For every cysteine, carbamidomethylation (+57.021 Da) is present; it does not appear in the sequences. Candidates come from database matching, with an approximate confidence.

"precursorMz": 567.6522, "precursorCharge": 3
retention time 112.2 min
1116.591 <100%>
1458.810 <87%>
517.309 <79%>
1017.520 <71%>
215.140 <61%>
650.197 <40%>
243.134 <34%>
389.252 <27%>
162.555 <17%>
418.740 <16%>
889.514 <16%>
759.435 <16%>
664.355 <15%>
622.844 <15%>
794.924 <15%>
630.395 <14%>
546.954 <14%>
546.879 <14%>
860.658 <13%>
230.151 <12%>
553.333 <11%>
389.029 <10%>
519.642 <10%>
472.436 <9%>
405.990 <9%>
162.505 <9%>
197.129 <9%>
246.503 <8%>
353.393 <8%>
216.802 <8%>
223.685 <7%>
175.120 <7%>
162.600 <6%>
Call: LELTKVEEEIQTLR
Match confidence: 0.99
Calculated monoisotopic mass: 1699.9356 Da | Share of listed intensity explained: 67% | Backbone bonds with an ion: 9 of 13 | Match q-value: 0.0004 | Measured neutral mass: 1699.935 Da | Order taken from the database: L1-E2, L3-T4, T12-L13
Peak identities:
1116.591 <100%> y9
1458.810 <87%> y12
517.309 <79%> y4
1017.520 <71%> y8
215.140 <61%> a2
650.197 <40%> none
243.134 <34%> b2
389.252 <27%> y3
162.555 <17%> none
418.740 <16%> none
889.514 <16%> none
759.435 <16%> y6
664.355 <15%> none
622.844 <15%> y10^2+
794.924 <15%> none
630.395 <14%> y5
546.954 <14%> none
546.879 <14%> none
860.658 <13%> none
230.151 <12%> int TK
553.333 <11%> none
389.029 <10%> none
519.642 <10%> none
472.436 <9%> none
405.990 <9%> none
162.505 <9%> none
197.129 <9%> none
246.503 <8%> none
353.393 <8%> none
216.802 <8%> none
223.685 <7%> none
175.120 <7%> y1
162.600 <6%> none

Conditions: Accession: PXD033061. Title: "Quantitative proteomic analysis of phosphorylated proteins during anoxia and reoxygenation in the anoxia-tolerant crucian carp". Sample: Carassius carassius. Recorded for this sample: material: brain; extract: phosphopeptides (TiO2 enrichment). Digested with trypsin. Measurements were performed with Q Exactive as the instrument.